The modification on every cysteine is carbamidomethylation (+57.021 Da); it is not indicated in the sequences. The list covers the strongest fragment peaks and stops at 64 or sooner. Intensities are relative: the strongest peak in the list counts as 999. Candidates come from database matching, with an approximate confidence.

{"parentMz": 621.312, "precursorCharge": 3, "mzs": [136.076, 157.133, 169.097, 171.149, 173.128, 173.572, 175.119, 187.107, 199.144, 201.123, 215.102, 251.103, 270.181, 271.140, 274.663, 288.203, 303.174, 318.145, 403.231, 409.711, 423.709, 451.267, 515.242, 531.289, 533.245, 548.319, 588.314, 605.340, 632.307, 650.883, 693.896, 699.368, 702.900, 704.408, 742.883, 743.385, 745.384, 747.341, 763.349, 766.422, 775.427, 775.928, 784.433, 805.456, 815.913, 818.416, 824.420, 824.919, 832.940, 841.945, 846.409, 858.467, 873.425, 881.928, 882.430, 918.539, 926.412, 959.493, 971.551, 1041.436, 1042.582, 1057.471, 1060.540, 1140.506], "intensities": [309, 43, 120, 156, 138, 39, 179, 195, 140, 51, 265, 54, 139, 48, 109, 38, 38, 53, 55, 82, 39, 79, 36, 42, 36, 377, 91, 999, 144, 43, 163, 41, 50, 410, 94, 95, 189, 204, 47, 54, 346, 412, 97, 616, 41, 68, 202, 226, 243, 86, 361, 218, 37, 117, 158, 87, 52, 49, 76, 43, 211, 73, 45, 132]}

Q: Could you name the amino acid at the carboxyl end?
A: R (arginine).

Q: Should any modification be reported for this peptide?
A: Yes, this peptide carries phosphorylation on S7.

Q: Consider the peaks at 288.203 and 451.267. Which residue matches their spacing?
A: The gap comes to 163.064. The residue that fits is tyrosine (Y), residue mass 163.063.

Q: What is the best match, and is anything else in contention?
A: VDYSGRS[+79.9663]VITVGPYLR
Conf.: very likely, 90%
Not ruled out: VDYS[+79.9663]GRSVITVGPYLR, long shot, 5%
The site of the modification is ambiguous.

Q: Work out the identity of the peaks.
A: 136.076 = Imm-Y, 173.128 = int TV-CO, 175.119 = y1, 187.107 = a2, 201.123 = int TV, 215.102 = b2, 251.103 = int YS, 274.663 = y4^2, 288.203 = y2, 303.174 = y5^2, 318.145 = int GPY, 403.231 = y7^2, 423.709 = b8-H3PO4^2, 451.267 = y3, 531.289 = y4-NH3, 548.319 = y4, 588.314 = y5-NH3, 605.340 = y5, 693.896 = y13-H3PO4^2, 699.368 = y12^2, 704.408 = y6, 742.883 = y13^2, 743.385 = y13^2+i, 747.341 = b7-H3PO4, 775.427 = y14-H3PO4^2, 775.928 = y14-H3PO4^2+i, 805.456 = y7, 824.420 = y14^2, 824.919 = y14^2+i, 832.940 = y15-H3PO4^2, 846.409 = b8-H3PO4, 881.928 = y15^2, 882.430 = y15^2+i, 918.539 = y8, 959.493 = b9-H3PO4, 1057.471 = b9, 1060.540 = b10-H3PO4, 1140.506 = b10-H2O

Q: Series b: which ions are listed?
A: b2 and b9.

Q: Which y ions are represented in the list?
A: y1, y2, y3, y4, y5, y6, y7, y8, y12, y13, y14 and y15.

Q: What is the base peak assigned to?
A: m/z 605.340 is assigned as y5, that is, the last 5 residues (GPYLR), charge 1+.